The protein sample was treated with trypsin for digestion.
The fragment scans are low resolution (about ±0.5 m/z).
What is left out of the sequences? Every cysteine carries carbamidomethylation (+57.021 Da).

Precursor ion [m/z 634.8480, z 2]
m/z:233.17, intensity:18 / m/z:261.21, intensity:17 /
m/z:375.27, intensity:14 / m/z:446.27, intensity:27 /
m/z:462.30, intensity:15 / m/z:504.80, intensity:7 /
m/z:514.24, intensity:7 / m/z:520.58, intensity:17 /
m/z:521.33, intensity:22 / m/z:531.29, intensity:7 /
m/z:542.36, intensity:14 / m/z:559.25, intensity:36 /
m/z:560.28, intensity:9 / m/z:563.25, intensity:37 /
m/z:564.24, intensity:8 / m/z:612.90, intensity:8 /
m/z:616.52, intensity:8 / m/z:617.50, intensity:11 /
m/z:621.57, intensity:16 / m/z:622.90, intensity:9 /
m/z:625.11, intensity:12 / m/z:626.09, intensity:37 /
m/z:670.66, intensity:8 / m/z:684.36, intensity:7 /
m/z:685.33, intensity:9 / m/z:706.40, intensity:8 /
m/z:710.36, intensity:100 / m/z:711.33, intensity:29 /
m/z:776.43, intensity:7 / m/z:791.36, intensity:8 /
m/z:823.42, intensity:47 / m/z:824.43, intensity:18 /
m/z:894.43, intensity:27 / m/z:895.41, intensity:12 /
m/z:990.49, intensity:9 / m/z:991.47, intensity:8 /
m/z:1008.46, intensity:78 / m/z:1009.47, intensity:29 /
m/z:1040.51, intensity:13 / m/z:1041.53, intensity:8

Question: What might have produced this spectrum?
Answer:
1) FLNAIFTSLDK (99%)

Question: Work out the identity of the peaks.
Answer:
mz,ion
233.17,a2
261.21,b2
375.27,y3 or b3
446.27,b4
462.30,y4
504.80,y9^2+
531.29,a5
542.36,b5-NH3
559.25,b5
560.28,b5 isotope
563.25,y5
564.24,y5 isotope
626.09,parent-H2O^2+
706.40,b6
710.36,y6
711.33,y6 isotope
823.42,y7
824.43,y7 isotope
894.43,y8 or b8
990.49,b9-NH3 or y9-H2O
1008.46,y9
1009.47,y9 isotope

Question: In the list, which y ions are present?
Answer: y4, y5, y6, y7 and y9.

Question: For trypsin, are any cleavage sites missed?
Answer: No missed sites.

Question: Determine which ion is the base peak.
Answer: m/z 710.36 is y6: the last 6 residues (FTSLDK), charge 1+.

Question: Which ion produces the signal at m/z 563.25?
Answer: The identity of the m/z 563.25 peak is y5: the last 5 residues (TSLDK), charge 1+.